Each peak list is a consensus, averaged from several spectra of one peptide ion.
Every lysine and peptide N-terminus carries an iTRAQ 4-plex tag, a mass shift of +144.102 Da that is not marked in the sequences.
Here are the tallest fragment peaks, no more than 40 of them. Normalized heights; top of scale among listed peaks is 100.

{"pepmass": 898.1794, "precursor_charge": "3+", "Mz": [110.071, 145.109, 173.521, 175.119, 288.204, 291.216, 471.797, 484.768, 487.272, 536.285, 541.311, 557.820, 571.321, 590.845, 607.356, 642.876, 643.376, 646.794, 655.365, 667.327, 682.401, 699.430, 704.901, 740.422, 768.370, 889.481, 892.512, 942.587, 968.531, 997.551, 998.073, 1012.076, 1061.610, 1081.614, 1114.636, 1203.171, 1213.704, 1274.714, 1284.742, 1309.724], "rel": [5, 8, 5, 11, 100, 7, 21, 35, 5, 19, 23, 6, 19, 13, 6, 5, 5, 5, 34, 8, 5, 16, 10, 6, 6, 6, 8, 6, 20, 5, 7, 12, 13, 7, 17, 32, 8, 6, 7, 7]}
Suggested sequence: ARDIVPGDIVEVAVGDKVPADIR
Confidence: very strong, 99%
Lower-ranked matches: none close
PTMs: only the fixed ones
Calculated mass: 2691.5163 Da
Explained intensity: 87%
Backbone bonds with an ion: 14 of 22
Residues the ladder does not order: A1-D3, I4-V5, P6-D8, G15-D16, P19-D21
Ion assignments: 145.109 (tag ion) | 175.119 (y1) | 288.204 (y2) | 471.797 (y7 2+) | 484.768 (b8 2+) | 487.272 (b3) | 541.311 (b9 2+) | 557.820 (y9 2+) | 571.321 (y5) | 590.845 (b10 2+) | 607.356 (y10 2+) | 642.876 (y11 2+) | 643.376 (y11 2+ 13C) | 655.365 (b11 2+) | 682.401 (b5-NH3) | 699.430 (b5) | 704.901 (b12 2+) | 740.422 (b13 2+) | 892.512 (precursor-NH3 3+) | 942.587 (y7) | 968.531 (b8) | 997.551 (y18 2+) | 1012.076 (b17 2+) | 1061.610 (b18 2+) | 1081.614 (b9) | 1114.636 (y9) | 1203.171 (b21 2+) | 1213.704 (y10) | 1284.742 (y11) | 1309.724 (b11)

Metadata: Sample from Plasmodium falciparum. The peptide ions were fragmented by HCD.